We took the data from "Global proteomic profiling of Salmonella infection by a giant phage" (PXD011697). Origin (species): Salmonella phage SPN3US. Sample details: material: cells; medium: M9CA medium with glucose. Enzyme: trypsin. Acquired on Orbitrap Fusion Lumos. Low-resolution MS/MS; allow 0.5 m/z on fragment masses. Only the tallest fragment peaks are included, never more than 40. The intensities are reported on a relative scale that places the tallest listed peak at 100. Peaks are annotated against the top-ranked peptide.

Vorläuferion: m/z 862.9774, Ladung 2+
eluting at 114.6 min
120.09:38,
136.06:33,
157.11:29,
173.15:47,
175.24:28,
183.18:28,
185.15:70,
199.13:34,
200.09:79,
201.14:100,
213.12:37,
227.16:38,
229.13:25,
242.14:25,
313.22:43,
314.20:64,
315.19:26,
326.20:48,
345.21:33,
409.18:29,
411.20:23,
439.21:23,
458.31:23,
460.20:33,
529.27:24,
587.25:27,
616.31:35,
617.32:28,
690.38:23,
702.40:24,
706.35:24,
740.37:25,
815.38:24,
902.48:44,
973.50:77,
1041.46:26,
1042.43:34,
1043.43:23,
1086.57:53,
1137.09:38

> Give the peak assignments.
175.24: y1, 345.21: y3, 458.31: y4, 587.25: y5, 702.40: y6, 815.38: y7, 902.48: y8, 973.50: y9, 1086.57: y10, 706.35: y13^2+, 185.15: b2, 314.20: b3, 411.20: b4, 157.11: a2 or y1-H2O

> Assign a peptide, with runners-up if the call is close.
IAEPDILASLDELIGR 99%